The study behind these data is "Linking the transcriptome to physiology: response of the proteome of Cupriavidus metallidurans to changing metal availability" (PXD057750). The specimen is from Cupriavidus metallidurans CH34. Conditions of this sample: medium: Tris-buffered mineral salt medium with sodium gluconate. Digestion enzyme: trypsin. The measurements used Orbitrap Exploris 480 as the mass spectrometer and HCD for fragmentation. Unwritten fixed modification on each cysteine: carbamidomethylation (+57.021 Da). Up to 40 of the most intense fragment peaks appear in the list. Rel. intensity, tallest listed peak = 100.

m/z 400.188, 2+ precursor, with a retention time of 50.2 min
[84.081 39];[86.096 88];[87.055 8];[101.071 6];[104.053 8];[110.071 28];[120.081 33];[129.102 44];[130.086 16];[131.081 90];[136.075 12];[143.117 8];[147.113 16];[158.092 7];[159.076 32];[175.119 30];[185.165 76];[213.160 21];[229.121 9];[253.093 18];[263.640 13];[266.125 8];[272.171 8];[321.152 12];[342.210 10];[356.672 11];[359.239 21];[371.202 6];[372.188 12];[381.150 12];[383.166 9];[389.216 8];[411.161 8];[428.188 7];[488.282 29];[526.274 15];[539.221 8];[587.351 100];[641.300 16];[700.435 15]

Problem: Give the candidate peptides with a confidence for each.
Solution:
1. SADHQNK | almost certain, 99%

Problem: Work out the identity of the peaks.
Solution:
immonium K-NH3	84.081
immonium N	87.055
immonium Q	101.071
immonium H	110.071
y1-H2O	129.102
y1-NH3	130.086
a2	131.081
y1	147.113
b2	159.076
y4^2	263.640
y5^2	321.152
y6^2	356.672
y3-H2O	371.202
y3-NH3	372.188
int. DHQ	381.150
a4	383.166
y3	389.216
b4	411.161
y4	526.274
b5	539.221
y5	641.300

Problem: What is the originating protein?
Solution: ABC-type transporter, periplasmic component (Rmet_3518, Q1LHI6), residues 75 to 81.

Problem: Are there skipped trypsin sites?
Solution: Missed sites: 0.